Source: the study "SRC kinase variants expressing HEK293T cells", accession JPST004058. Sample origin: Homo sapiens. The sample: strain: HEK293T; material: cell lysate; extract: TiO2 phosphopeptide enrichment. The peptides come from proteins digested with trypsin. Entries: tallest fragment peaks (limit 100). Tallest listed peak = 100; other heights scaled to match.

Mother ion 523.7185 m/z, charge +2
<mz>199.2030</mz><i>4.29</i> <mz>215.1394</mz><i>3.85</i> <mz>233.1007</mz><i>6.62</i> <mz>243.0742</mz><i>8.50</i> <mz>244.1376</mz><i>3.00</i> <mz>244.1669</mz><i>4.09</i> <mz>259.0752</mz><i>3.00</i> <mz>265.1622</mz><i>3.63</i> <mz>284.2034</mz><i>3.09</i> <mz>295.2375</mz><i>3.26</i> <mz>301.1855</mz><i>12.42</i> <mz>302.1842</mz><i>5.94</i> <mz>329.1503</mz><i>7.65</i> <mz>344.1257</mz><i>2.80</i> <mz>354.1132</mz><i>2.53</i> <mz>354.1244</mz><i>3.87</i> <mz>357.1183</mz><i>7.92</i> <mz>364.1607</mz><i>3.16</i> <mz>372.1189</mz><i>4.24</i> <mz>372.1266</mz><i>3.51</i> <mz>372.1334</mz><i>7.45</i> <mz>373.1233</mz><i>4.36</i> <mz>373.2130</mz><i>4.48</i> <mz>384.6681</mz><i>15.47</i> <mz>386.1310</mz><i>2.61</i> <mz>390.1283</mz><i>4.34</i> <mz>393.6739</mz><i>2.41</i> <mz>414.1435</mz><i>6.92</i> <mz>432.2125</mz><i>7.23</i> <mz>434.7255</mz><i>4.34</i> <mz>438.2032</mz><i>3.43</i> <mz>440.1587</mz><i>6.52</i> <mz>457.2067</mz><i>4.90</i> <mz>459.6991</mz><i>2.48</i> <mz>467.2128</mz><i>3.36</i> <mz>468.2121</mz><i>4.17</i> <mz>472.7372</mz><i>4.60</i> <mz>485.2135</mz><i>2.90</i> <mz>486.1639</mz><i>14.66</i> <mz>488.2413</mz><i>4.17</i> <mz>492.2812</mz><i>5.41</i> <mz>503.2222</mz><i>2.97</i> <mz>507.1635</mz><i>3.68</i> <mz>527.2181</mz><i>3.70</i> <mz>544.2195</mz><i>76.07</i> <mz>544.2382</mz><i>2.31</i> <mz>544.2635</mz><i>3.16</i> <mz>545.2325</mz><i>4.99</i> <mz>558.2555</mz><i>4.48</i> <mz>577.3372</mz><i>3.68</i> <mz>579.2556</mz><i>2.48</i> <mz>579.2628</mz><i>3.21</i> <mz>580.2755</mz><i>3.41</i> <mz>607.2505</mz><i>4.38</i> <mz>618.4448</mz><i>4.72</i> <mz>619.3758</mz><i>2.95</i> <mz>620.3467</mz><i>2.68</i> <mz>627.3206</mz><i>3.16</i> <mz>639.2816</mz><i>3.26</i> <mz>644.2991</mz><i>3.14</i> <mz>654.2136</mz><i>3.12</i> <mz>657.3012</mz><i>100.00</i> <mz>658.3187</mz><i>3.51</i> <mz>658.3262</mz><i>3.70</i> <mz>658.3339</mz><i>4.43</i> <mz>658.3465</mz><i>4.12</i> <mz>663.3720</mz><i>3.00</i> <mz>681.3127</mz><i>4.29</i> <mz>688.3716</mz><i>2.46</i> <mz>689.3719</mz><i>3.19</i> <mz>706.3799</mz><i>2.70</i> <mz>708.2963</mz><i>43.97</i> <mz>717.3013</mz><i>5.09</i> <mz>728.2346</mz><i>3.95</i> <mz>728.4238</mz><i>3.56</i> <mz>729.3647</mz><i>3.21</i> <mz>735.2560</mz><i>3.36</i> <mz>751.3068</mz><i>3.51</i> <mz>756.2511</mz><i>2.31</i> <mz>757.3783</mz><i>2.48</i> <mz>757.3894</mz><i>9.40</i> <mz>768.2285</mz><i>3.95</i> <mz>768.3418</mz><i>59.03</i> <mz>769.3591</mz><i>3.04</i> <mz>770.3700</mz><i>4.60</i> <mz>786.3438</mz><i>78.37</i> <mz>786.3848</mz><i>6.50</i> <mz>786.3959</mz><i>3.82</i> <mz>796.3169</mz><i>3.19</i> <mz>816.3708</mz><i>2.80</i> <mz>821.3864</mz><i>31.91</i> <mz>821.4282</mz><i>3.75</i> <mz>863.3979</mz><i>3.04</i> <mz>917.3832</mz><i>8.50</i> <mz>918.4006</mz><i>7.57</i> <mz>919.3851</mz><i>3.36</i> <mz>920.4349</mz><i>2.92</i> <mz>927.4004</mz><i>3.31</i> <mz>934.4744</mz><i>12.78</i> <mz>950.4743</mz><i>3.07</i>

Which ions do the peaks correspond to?
244.1669 y2 +PK; 301.1855 y3 +G; 544.2195 y4 +Y[+79.9663]; 657.3012 y5 +L; 329.1503 y5^2; 786.3438 y6 +E; 393.6739 y6^2; 917.3832 y7 +M; 390.1283 b3 +EME; 503.2222 b4 +L; 768.3418 y6-H2O; 384.6681 y6-H2O^2; 372.1189 b3-H2O; 485.2135 b4-H2O; 728.2346 b5-H2O; 357.1183 internal LY[+79.9663]; 414.1435 internal LY[+79.9663]G; 486.1639 internal ELY[+79.9663]

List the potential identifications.
- EMELY[+79.9663]GPK	0.99

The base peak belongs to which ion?
m/z 657.3012 corresponds to y5, i.e. the last 5 residues (LYGPK), charge 1+.